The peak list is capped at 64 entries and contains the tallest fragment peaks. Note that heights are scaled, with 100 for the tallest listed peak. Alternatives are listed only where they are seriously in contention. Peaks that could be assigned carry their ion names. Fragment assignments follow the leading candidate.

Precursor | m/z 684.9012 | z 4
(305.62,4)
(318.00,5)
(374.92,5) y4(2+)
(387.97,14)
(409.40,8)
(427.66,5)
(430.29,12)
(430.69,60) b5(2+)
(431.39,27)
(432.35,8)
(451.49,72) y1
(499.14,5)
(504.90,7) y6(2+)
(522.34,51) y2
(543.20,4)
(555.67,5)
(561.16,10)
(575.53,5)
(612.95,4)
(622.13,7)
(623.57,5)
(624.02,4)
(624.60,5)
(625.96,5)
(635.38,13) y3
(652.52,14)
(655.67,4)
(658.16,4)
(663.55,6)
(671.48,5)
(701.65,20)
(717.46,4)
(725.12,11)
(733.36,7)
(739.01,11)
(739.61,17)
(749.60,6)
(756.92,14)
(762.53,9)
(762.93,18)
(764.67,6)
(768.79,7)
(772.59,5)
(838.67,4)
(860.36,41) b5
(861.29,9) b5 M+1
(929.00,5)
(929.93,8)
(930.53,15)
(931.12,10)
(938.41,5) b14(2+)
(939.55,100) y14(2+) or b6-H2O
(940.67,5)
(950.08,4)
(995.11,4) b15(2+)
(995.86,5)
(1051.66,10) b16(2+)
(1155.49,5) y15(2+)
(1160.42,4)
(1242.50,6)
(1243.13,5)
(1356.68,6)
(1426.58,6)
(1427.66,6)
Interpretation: (+42.01)-AGEQK(+304.21)PSSNLLEQFILLAK(+304.21) (confidence 99%)
Molecular formula: C112[13C]14H208N26[15N]4O36 | Calculated mass: 2735.5719 Da | Bonds covered: 8 of 18 | Taxon: Mus musculus | Residues the ladder does not order: A1-Q4, P6-Q13

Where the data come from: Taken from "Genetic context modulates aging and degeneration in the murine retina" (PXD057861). The sample was sourced from Mus musculus. Recorded for this sample: material: retina; mixed conditions: nine mouse strains at 4, 12 and 18 months, both sexes, plus pooled carrier channel. Peptides were produced with trypsin as the protease. Data were collected with CID fragmentation on Orbitrap Eclipse. MS2 resolution: low (0.5 m/z tolerance).